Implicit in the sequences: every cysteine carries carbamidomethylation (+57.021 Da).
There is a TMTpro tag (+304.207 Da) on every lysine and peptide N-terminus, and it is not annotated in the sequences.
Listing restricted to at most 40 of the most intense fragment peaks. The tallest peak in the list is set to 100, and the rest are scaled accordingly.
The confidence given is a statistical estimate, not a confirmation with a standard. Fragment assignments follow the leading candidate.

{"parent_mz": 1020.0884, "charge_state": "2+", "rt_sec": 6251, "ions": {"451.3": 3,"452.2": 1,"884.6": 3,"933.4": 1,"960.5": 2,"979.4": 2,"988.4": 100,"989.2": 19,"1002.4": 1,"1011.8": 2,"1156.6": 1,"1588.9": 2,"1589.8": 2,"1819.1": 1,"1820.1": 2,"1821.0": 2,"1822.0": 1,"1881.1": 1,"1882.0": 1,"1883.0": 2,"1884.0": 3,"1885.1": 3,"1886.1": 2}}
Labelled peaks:
451.3 y1
884.6 b2
1588.9 b8
1589.8 b8 iso1
Best hit: FKMPEM[Oxidation]SIK (tentative, 45%) / FKM[Oxidation]PEMSIK (tentative, 40%)
Species: Homo sapiens

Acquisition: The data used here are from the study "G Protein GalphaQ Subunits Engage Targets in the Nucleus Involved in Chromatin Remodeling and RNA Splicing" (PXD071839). Sample species: Homo sapiens. Conditions of this sample: strain: HEK293A; material: cells; extract: streptavidin pulldown of biotinylated proteins; multiplexed conditions: Galphaq(Q209L)-TurboID, Galphaq(wild type)-TurboID, TurboID-CaaX control. The protein sample was treated with trypsin for digestion. The mass spectrometer used was Orbitrap Fusion, with CID as the fragmentation method. Fragments were measured at unit resolution, so match them within 0.5 m/z.